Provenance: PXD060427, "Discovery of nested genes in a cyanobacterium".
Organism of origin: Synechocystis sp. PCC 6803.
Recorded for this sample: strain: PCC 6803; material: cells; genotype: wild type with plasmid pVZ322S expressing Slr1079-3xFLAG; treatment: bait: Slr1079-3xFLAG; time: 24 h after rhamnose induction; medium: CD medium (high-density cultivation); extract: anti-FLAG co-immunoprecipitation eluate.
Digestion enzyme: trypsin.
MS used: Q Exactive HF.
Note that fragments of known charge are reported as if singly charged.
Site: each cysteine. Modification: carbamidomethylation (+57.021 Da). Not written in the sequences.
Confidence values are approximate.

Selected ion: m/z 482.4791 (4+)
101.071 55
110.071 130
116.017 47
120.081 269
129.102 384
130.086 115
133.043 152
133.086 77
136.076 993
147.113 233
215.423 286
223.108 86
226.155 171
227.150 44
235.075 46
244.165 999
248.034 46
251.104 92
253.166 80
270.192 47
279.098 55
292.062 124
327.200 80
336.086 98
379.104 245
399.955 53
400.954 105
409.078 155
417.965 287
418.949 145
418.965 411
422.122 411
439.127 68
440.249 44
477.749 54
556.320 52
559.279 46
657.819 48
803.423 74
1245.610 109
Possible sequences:
* LRQTGFNHYQCYDPK 99%
Formula: C85H123N25O25S | Calculated mass: 1925.8843 Da | Precursor error: +1.6 ppm | Intensity explained: 59% | Bond coverage: 7 of 14 | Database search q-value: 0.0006 | Protein match: Slr1102 protein (slr1102, P72746) | Protein positions: 579-593 | Protein's organism: Synechocystis sp. | Measured neutral mass: 1925.887 Da
Ions assigned: 101.071 [immonium Q]; 110.071 [immonium H]; 120.081 [immonium F]; 129.102 [y1-H2O+]; 130.086 [y1-NH3+]; 133.043 [immonium C(cam)]; 136.076 [immonium Y]; 147.113 [y1+]; 226.155 [y2-H2O+]; 244.165 [y2+]; 251.104 [internal YD-CO]; 253.166 [b2-NH3+]; 270.192 [b2+]; 279.098 [internal YD]; 439.127 [internal CYD]; 477.749 [b8++]; 556.320 [b5+]; 559.279 [b9++]; 1245.610 [b10+]